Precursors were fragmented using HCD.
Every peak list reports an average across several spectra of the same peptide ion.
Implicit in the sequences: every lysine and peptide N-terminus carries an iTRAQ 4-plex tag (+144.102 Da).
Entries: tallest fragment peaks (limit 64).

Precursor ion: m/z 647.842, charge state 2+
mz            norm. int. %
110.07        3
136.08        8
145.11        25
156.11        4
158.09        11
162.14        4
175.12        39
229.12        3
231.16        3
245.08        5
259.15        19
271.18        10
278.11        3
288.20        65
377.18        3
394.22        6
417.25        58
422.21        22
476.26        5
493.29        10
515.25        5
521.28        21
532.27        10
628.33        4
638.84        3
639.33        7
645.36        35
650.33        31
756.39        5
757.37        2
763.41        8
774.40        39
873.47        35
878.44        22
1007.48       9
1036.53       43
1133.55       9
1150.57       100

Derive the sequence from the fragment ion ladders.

The precursor ion (m/z 647.842, charge 2+) has a neutral mass of 1293.669 Da.

y series, read from the C-terminus, starting from water plus a proton (19.018):
y1 175.12: +156.10 = R
y2 288.20: +113.08 = L/I
y3 417.25: +129.05 = E
y4 532.27: +115.02 = D
y5 645.36: +113.09 = L/I
y6 774.40: +129.04 = E
y7 873.47: +99.07 = V
y8 1036.53: +163.06 = Y
Delta mass, final y ion to intact peptide (MH+): 258.15 = N with the terminal +144.10

b ladder from the N-terminus, baseline proton = 1.007:
b1 259.15: +258.14 = N with the terminal +144.10
b2 422.21: +163.06 = Y
b3 521.28: +99.07 = V
b4 650.33: +129.05 = E
b5 763.41: +113.08 = L/I
b6 878.44: +115.03 = D
b7 1007.48: +129.04 = E
Between the last b ion and the whole peptide (MH+ - H2O): 269.19 = a gap that fits L/I + R (order open)

Result: NYVELDELR, 1293.669 Da (calculated). Caveat: nothing in these steps tells L from I.

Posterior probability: 0.99
Peaks accounted for:
m/z 175.12: y1+
m/z 288.20: y2+
m/z 417.25: y3+
m/z 532.27: y4+
m/z 645.36: y5+
m/z 774.40: y6+
m/z 873.47: y7+
m/z 1036.53: y8+
m/z 259.15: b1+
m/z 422.21: b2+
m/z 521.28: b3+
m/z 650.33: b4+
m/z 763.41: b5+
m/z 878.44: b6+
m/z 1007.48: b7+
m/z 158.09: y1-NH3+
m/z 271.18: y2-NH3+
m/z 515.25: y4-NH3+
m/z 628.33: y5-NH3+
m/z 756.39: y6-H2O+
m/z 757.37: y6-NH3+
m/z 231.16: a1+
m/z 394.22: a2+
m/z 493.29: a3+
m/z 638.84: precursor-H2O++
m/z 639.33: precursor-NH3++
m/z 229.12: internal-VE
m/z 245.08: internal-DE
m/z 136.08: immonium Y
m/z 145.11: tag ion